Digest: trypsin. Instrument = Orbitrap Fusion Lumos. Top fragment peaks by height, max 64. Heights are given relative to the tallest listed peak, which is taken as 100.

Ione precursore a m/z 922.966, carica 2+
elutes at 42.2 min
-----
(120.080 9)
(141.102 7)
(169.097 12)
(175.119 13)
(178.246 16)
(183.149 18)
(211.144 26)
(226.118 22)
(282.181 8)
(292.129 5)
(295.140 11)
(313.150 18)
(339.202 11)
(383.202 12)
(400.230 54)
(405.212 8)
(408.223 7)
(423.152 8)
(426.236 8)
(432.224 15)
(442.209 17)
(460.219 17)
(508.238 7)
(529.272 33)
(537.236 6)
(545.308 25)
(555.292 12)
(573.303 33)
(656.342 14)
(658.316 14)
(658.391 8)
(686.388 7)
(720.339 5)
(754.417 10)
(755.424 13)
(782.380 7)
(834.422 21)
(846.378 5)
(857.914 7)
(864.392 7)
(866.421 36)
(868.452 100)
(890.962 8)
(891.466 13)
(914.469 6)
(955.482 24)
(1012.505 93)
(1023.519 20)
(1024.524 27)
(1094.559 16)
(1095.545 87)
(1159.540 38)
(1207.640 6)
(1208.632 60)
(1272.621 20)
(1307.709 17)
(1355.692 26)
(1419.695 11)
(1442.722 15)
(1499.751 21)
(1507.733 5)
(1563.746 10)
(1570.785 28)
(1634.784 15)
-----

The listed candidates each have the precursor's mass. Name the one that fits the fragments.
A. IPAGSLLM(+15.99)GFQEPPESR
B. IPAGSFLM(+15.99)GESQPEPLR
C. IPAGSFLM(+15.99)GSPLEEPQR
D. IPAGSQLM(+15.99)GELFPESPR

C = IPAGSFLM(+15.99)GSPLEEPQR.

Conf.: near certain
Labelled peaks:
immonium F 120.080
PA-CO internal 141.102
PA internal 169.097
y1+ 175.119
a2+ 183.149
b2+ 211.144
PQ internal 226.118
b3+ 282.181
GSF internal 292.129
PAGS internal 313.150
b4+ 339.202
y3-NH3+ 383.202
y3+ 400.230
GSFL internal 405.212
b5-H2O+ 408.223
b5+ 426.236
PAGSF internal 460.219
y4+ 529.272
a6+ 545.308
b6-H2O+ 555.292
b6+ 573.303
y5+ 658.316
a7+ 658.391
b7+ 686.388
y14++ 782.380
y16-CH4SO++ 834.422
y16-NH3++ 857.914
y16++ 866.421
y7+ 868.452
precursor-CH4SO++ 890.962
precursor-CH4SO++ M+1 891.466
y8+ 955.482
y9+ 1012.505
y10-CH4SO+ 1095.545
y10+ 1159.540
y11-CH4SO+ 1208.632
y11+ 1272.621
y12-CH4SO+ 1355.692
y12+ 1419.695
y13-CH4SO+ 1442.722
y14-CH4SO+ 1499.751
y14+ 1563.746
y15-CH4SO+ 1570.785
y15+ 1634.784